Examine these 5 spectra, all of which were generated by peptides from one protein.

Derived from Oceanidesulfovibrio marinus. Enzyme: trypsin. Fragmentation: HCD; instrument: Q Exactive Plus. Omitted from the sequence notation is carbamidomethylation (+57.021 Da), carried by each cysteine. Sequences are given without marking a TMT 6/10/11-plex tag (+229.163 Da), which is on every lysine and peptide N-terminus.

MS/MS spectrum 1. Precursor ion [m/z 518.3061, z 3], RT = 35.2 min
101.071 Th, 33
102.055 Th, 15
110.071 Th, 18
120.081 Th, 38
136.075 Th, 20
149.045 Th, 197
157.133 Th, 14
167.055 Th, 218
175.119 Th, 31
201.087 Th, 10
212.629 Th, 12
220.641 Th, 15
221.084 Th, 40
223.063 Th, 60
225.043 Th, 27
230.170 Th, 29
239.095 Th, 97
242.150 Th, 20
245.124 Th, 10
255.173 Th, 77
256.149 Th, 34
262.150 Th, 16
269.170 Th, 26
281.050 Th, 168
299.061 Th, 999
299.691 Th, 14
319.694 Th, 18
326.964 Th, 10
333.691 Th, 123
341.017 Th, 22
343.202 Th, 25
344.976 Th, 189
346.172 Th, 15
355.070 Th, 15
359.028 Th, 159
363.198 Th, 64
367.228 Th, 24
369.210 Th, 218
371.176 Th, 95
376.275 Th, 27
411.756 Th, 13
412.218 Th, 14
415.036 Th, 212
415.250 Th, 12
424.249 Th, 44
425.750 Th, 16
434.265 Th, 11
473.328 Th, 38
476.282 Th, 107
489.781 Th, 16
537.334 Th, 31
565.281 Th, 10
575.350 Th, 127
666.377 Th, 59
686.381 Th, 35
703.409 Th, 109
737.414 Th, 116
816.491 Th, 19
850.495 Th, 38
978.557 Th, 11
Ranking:
  HGLEALQVITSR (0.99)
What each peak is: Imm-Q at 101.071; Imm-E at 102.055; Imm-H at 110.071; y1 at 175.119; b2^2+ at 212.629; intact tag at 230.170; y2-NH3 at 245.124; y2 at 262.150; b3^2+ at 269.170; b4^2+ at 333.691; y6-H2O^2+ at 343.202; y3-NH3 at 346.172; y3 at 363.198; b1 at 367.228; b5^2+ at 369.210; b2 at 424.249; b6^2+ at 425.750; y4 at 476.282; b7^2+ at 489.781; b3 at 537.334; y5 at 575.350; b4 at 666.377; y6-NH3 at 686.381; y6 at 703.409; b5 at 737.414; y7 at 816.491; b6 at 850.495; b7 at 978.557

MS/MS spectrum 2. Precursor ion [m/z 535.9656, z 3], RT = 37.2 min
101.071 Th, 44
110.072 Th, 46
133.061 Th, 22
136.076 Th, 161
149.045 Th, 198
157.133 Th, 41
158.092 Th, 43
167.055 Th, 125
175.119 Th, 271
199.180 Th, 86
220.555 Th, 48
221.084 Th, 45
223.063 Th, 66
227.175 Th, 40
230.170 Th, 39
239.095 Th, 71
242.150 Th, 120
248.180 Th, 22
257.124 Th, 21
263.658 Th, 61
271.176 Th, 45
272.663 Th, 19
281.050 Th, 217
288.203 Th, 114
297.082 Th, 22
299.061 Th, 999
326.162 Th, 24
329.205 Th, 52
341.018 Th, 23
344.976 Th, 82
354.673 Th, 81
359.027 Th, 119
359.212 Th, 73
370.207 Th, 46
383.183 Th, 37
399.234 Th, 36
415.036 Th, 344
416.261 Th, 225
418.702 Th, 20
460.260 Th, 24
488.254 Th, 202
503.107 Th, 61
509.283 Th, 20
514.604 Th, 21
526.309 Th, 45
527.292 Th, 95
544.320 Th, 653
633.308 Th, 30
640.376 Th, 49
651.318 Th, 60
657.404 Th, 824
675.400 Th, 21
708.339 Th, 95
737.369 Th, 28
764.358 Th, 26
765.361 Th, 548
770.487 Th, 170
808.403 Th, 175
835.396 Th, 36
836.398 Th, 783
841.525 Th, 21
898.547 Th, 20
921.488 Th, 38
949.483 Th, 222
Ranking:
  EEYGGAILQQIR (0.99)
What each peak is: Imm-Q at 101.071; Imm-Y at 136.076; y1-NH3 at 158.092; y1 at 175.119; IL-CO internal at 199.180; IL internal at 227.175; intact tag at 230.170; LQ internal at 242.150; QQ internal at 257.124; y2-NH3 at 271.176; y4^2+ at 272.663; y2 at 288.203; y5^2+ at 329.205; b1 at 359.212; LQQ internal at 370.207; y3-NH3 at 399.234; y3 at 416.261; a2 at 460.260; b2 at 488.254; y4-H2O at 526.309; y4-NH3 at 527.292; y4 at 544.320; b3-H2O at 633.308; y5-NH3 at 640.376; b3 at 651.318; y5 at 657.404; b4 at 708.339; a5 at 737.369; b5 at 765.361; y6 at 770.487; a6 at 808.403; b6 at 836.398; y7 at 841.525; y8 at 898.547; a7 at 921.488; b7 at 949.483

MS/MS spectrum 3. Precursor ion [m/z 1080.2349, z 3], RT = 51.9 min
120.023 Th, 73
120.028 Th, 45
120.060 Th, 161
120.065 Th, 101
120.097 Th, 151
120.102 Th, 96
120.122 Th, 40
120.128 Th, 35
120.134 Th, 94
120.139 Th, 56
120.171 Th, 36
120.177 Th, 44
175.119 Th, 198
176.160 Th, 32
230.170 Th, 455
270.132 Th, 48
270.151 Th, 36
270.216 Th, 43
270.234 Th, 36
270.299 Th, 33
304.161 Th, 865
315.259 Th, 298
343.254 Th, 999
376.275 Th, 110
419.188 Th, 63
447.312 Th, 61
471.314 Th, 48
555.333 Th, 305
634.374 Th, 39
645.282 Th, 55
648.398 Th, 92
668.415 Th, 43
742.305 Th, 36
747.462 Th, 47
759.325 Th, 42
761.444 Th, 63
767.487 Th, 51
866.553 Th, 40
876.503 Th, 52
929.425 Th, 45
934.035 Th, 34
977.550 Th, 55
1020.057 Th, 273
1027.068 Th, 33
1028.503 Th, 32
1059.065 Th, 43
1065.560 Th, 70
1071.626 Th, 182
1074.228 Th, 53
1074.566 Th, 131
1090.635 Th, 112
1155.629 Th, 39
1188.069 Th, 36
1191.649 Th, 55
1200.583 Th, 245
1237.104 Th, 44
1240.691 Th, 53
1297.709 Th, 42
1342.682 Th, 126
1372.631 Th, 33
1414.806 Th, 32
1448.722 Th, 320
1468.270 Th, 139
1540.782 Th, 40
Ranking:
  LPDLVVATTRPETMLGDTAVAVNPEDER (0.99)
What each peak is: y1 at 175.119; intact tag at 230.170; y2 at 304.161; a1 at 315.259; b1 at 343.254; y3 at 419.188; b3 at 555.333; y5 at 645.282; b10^2+ at 648.398; b4 at 668.415; y6-NH3 at 742.305; y6 at 759.325; b12^2+ at 761.444; b5 at 767.487; b6 at 866.553; y8 at 929.425; b15^2+ at 934.035; b17^2+ at 1020.057; y9 at 1028.503; precursor-H2O^3+ at 1074.228; precursor-H2O^3+ iso1 at 1074.566; b20^2+ at 1155.629; y11 at 1200.583; b22^2+ at 1240.691; b23^2+ at 1297.709; y25^2+ at 1342.682; y13 at 1372.631; y27^2+ at 1448.722; b26^2+ at 1468.270

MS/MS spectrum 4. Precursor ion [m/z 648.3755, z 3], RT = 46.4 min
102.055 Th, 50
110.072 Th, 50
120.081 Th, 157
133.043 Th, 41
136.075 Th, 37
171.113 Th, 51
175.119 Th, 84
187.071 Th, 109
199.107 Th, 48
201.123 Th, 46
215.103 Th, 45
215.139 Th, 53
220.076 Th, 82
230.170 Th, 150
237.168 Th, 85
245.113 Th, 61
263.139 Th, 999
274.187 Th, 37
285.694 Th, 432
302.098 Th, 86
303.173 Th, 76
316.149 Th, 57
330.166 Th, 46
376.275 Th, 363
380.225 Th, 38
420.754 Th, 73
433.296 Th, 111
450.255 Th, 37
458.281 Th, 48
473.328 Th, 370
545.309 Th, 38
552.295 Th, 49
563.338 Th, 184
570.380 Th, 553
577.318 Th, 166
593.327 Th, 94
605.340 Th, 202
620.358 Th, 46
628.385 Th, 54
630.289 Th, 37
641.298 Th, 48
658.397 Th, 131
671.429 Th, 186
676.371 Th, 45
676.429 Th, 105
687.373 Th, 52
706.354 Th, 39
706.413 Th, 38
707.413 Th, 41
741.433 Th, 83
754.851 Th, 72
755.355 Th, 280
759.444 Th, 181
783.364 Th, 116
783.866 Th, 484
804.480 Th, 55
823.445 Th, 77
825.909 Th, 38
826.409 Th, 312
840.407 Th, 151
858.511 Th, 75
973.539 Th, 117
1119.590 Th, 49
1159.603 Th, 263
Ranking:
  LDSLTVDADITPPK (0.99)
What each peak is: intact tag at 230.170; y2^2+ at 237.168; y3^2+ at 285.694; DAD internal at 302.098; DSL internal at 316.149; DIT internal at 330.166; y1 at 376.275; b2 at 458.281; y2 at 473.328; b3 at 545.309; y3 at 570.380; b4 at 658.397; y4 at 671.429; b5-H2O at 741.433; b5 at 759.444; b6 at 858.511; b7 at 973.539; b9 at 1159.603
Probable second peptide in the scan: YGIIQGEEFAPGLYR, charge 3, m/z 648.02; its peaks: y1 at 175.119; b2 at 450.255; b3 at 563.338; y5 at 605.340; b5 at 804.480; y7 at 823.445; b8 at 1119.590

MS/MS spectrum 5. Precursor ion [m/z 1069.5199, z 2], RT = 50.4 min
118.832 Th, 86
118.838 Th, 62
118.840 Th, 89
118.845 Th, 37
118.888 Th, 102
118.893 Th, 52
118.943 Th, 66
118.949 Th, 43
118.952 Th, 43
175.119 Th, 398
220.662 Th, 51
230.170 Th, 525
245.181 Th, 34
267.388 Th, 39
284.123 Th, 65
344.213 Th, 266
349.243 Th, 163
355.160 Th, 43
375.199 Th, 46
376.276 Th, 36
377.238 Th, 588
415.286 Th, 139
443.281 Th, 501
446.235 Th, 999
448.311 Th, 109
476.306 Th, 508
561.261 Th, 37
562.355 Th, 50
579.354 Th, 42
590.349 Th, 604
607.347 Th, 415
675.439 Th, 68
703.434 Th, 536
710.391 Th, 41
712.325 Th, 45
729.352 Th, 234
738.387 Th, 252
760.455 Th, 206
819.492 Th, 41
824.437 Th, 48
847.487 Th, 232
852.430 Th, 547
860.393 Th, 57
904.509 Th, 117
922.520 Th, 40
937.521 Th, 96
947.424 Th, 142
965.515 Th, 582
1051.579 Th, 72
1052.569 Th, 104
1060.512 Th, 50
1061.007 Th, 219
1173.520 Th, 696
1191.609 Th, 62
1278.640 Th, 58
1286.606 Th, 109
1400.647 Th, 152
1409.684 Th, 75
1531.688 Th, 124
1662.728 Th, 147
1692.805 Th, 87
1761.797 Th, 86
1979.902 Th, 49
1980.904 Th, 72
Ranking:
  FVMMNLPESMPADAAER (0.99)
What each peak is: y1 at 175.119; intact tag at 230.170; PAD internal at 284.123; a1 at 349.243; PADA internal at 355.160; y3 at 375.199; b1 at 377.238; y4 at 446.235; a2 at 448.311; b2 at 476.306; y5 at 561.261; a3 at 579.354; b3 at 607.347; a4 at 710.391; y7-NH3 at 712.325; y7 at 729.352; b4 at 738.387; a5 at 824.437; b5 at 852.430; y8 at 860.393; a6 at 937.521; y9 at 947.424; b6 at 965.515; precursor-H2O^2+ at 1060.512; precursor-NH3^2+ at 1061.007; y11 at 1173.520; b8 at 1191.609; b9 at 1278.640; y12 at 1286.606; y13 at 1400.647; b10 at 1409.684; y14 at 1531.688; y15 at 1662.728; b13 at 1692.805; y16 at 1761.797

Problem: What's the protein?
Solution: Valine--tRNA ligase (valS, A0ABX6NJ08).

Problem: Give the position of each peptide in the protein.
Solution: EEYGGAILQQIR (123-134), LPDLVVATTRPETMLGDTAVAVNPEDER (218-245), HGLEALQVITSR (297-308), FVMMNLPESMPADAAER (593-609), LDSLTVDADITPPK (792-805).

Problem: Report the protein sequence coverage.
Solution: Residues covered: 83; residues in the protein: 896; coverage: 9%.